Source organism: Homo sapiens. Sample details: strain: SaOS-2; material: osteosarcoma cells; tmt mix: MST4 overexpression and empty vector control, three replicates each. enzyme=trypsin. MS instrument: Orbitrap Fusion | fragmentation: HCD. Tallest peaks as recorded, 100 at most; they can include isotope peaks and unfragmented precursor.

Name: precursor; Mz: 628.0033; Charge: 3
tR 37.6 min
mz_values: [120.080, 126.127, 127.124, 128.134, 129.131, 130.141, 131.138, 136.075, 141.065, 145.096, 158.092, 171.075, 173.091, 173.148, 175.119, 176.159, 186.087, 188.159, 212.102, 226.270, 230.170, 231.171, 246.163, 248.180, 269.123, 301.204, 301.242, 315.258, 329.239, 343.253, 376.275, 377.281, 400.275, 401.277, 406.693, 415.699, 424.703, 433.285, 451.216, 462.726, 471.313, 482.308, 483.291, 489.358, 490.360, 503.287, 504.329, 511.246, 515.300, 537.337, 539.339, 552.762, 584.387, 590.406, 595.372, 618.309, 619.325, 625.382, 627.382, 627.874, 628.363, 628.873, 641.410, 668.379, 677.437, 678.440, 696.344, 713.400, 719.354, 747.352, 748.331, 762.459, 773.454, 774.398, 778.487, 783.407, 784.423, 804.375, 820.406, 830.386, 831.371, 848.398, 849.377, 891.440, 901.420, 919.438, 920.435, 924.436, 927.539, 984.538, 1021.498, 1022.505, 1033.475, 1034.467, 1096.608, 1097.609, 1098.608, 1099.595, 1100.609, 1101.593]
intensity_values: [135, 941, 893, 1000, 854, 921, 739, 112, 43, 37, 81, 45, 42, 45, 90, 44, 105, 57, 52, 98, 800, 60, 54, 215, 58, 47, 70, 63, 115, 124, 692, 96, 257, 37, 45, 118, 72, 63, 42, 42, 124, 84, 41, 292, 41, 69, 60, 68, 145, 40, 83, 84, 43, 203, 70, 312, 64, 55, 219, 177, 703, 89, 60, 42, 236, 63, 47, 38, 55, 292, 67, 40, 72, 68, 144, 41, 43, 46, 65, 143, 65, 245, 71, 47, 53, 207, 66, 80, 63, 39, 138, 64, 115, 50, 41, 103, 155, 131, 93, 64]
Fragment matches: 376.275 is y1 +K[TMT6plex], 489.358 is y2 +L, 590.406 is y3 +T, 677.437 is y4 +S, 778.487 is y5 +T, 343.253 is b1 +[TMT6plex]-I, 503.287 is b2 +C[Carbamidomethyl], 618.309 is b3 +D, 747.352 is b4 +E, 848.398 is b5 +T, 919.438 is b6 +A, 1033.475 is b7 +N, 830.386 is b5-H2O, 901.420 is b6-H2O, 315.258 is a1, 719.354 is a4, 820.406 is a5, 891.440 is a6, 230.170 is whole tag, 126.127 is reporter, 127.124 is reporter, 128.134 is reporter, 129.131 is reporter, 130.141 is reporter, 131.138 is reporter, 231.171 is whole tag 13C, 377.281 is y1 13C, 490.360 is y2 13C, 678.440 is y4 13C, 920.435 is b6 13C
ID: [TMT6plex]-IC[Carbamidomethyl]DETANATSTLK[TMT6plex], confident
Mods: a TMT 6/10/11-plex tag on the N-terminus, carbamidomethylation on C2 and a TMT 6/10/11-plex tag on K13
Chemical formula: C73[13C]8H138N18[15N]2O28S
Monoisotopic mass: 1880.9919 Da
Precursor error: -2.0 ppm
Matched intensity: 62%
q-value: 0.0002
From protein: Transcription termination factor 1 (TTF1, Q15361)
Location: 72-84
Protein's organism: Homo sapiens
Observed mass: 1880.988 Da
Order not fixed by the main ion series: none